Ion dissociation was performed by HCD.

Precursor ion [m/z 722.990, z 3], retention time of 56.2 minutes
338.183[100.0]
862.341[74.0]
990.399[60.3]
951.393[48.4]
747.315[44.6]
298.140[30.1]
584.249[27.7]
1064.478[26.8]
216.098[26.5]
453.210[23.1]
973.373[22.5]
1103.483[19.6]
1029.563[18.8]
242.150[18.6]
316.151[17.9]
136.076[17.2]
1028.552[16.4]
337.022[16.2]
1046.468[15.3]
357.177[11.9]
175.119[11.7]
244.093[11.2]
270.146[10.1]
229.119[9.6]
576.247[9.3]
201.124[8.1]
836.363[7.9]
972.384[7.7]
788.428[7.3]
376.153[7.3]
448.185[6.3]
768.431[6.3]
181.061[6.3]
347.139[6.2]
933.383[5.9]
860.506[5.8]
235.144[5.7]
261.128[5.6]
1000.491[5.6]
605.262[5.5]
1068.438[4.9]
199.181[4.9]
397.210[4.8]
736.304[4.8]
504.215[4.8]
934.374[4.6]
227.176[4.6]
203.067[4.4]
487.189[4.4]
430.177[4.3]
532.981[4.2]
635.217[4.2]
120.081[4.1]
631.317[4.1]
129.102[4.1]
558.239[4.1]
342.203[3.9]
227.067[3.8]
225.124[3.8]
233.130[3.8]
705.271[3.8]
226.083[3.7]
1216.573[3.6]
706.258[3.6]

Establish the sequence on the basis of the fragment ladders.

The 3+ precursor ion, m/z 722.990, has neutral mass 2165.948 Da.

y series, C-terminal end first, starting from the mass of water plus a proton (19.018):
y1 175.119: +156.101 = R
y2 338.183: +163.064 = Y
y3 453.210: +115.027 = D
y4 584.249: +131.039 = M
y5 747.315: +163.066 = Y
y6 862.341: +115.026 = D
y7 990.399: +128.058 = Q
y8 1103.483: +113.084 = L/I
y9 1216.573: +113.090 = L/I
Going from the last y ion to the whole peptide (MH+): 950.38 = residues not identified by this step

Stepping through the b ions from the N-terminus, beginning from a proton (1.007):
b2 216.098: +215.091 = tentatively N + T, or Q + S, order unknown
b3 347.139: +131.041 = M
b4 448.185: +101.046 = T
b5 576.247: +128.062 = Q
b7 836.363: +260.116 = tentatively L/I + M(+15.99), or P + Y, order unknown
b8 951.393: +115.030 = D
b9 1064.478: +113.085 = L/I

Partial sequence: <215.091>MTQ<260.116>DLLQDYMDYR. L = Leu or Ile.

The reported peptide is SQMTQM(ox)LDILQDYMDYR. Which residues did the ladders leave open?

215.091 Da is SQ, whose residues add up to 215.091.
260.116 Da is M(ox)L, whose residues add up to 260.119.
Its calculated mass is 2165.943 Da, and the precursor gives 2165.948.

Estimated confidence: near certain
Fragment ions:
175.12 y(1)+
338.18 y(2)+
453.21 y(3)+
584.25 y(4)+
747.32 y(5)+
862.34 y(6)+
990.40 y(7)+
1103.48 y(8)+
1216.57 y(9)+
216.10 b(2)+
347.14 b(3)+
448.19 b(4)+
576.25 b(5)+
836.36 b(7)+
951.39 b(8)+
1064.48 b(9)+
972.38 y(7)-H2O+
973.37 y(7)-NH3+
487.19 y(7)-NH3++
430.18 b(4)-H2O+
558.24 b(5)-H2O+
705.27 b(6)-H2O+
706.26 b(6)-NH3+
933.38 b(8)-H2O+
934.37 b(8)-NH3+
1046.47 b(9)-H2O+
199.18 internal-IL-CO
201.12 internal-LD-CO
227.18 internal-IL
229.12 internal-LD
242.15 internal-LQ
244.09 internal-QD
261.13 internal-M(ox)L
342.20 internal-LDI
357.18 internal-LQD
376.15 internal-M(ox)LD
504.22 internal-QM(ox)LD
136.08 imm. Y